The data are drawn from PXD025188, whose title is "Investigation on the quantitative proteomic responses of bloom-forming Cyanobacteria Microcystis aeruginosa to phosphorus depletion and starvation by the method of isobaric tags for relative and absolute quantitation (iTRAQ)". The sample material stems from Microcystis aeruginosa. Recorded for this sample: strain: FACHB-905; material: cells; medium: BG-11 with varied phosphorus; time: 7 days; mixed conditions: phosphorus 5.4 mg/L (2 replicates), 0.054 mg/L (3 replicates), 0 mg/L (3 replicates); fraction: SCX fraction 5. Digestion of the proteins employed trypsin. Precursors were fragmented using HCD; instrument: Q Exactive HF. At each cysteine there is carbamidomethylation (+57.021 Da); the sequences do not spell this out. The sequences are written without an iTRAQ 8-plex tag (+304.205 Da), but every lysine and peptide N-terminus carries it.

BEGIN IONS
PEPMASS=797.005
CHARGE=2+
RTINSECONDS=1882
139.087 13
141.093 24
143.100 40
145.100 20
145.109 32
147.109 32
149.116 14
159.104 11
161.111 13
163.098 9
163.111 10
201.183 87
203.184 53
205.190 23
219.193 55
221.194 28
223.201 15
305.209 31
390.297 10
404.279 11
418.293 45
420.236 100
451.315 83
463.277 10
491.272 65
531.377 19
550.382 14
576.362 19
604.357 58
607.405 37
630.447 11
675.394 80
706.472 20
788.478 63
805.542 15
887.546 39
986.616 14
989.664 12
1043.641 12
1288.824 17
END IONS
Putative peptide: DAIAIVVGVK
How sure: 0.90
Modified residues: only the fixed ones | Monoisotopic mass: 1592.0123 Da | Intensity explained: 53% | Backbone bonds with an ion: 9 of 9 | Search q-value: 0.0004 | Protein: Phosphate-binding protein PstS homolog (MAE_32380, B0JLN6) | Location: 157-166
Marked peaks:
305.209: cleaved tag
420.236: b1
451.315: y1
463.277: a2
491.272: b2
550.382: y2
576.362: a3
604.357: b3
607.405: y3
675.394: b4
706.472: y4
788.478: b5
805.542: y5
887.546: b6
986.616: b7
989.664: y7
1043.641: b8